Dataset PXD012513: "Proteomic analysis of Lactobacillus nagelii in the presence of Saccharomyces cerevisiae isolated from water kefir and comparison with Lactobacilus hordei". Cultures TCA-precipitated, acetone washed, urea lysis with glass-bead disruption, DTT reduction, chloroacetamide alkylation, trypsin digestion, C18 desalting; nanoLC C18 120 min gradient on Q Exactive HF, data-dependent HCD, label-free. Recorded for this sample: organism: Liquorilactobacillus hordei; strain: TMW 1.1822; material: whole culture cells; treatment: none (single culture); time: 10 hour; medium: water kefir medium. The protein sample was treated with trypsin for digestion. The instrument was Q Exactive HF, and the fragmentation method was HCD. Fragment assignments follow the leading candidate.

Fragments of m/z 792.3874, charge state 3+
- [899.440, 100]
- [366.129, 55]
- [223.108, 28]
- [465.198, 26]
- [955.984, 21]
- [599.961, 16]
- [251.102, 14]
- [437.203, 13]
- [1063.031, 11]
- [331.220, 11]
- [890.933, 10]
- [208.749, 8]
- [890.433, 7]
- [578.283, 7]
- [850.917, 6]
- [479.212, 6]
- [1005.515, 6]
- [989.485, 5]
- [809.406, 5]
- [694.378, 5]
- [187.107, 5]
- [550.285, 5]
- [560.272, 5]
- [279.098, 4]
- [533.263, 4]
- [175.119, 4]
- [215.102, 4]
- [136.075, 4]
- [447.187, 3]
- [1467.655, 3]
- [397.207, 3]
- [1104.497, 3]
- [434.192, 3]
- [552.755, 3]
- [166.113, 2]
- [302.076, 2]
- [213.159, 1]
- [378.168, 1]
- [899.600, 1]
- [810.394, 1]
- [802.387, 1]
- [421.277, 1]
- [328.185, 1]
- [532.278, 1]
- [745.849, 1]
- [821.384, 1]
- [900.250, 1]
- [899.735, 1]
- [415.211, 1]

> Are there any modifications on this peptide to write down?
No, none.

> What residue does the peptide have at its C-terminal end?
R, arginine.

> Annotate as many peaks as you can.
899.440 (y17++), 366.129 (b3), 223.108 (a2), 465.198 (b4), 955.984 (y18++), 251.102 (b2), 437.203 (a4), 1063.031 (y20++), 331.220 (y2), 890.933 (y17-NH3++), 890.433 (y17-H2O++), 578.283 (b5), 850.917 (y16++), 1005.515 (y19++), 989.485 (y9), 187.107 (DV-CO internal), 550.285 (a5), 560.272 (b5-H2O), 279.098 (YD internal), 175.119 (y1), 215.102 (DV internal), 136.075 (Y immonium), 447.187 (b4-H2O), 1104.497 (y10), 552.755 (y10++), 166.113 (y2++), 213.159 (VL internal), 378.168 (YDV internal), 802.387 (y15++), 328.185 (DVL internal), 745.849 (y14++)

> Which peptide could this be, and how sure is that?
SYDVLPPLLSADDEGSAAQDRR
Match confidence: secure, 99%
Other contenders: none in contention

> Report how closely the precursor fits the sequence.
Using the theoretical m/z of 792.3873, one obtains an error of +0.1 ppm.

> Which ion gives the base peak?
m/z 899.440 is due to y17++, that is, the last 17 residues (PPLLSADDEGSAAQDRR), charge 2+.